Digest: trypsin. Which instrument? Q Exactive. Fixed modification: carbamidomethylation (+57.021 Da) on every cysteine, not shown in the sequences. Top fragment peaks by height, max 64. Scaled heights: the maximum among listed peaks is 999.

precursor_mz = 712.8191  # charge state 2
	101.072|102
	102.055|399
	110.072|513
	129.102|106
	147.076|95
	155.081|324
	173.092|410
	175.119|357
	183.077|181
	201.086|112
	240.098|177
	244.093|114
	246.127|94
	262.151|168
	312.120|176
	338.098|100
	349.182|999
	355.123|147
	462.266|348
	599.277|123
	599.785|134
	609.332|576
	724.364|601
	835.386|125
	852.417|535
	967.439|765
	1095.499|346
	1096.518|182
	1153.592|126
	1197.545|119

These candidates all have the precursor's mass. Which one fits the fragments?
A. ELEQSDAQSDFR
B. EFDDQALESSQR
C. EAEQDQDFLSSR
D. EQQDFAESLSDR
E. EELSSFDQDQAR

Chosen: C (EAEQDQDFLSSR).

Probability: 99%
Fragment assignments:
101.072  imm Q
102.055  a1
173.092  a2
175.119  y1
183.077  b2-H2O
201.086  b2
244.093  internal QD
262.151  y2
312.120  b3-H2O
349.182  y3
462.266  y4
609.332  y5
724.364  y6
835.386  y7-NH3
852.417  y7
967.439  y8
1095.499  y9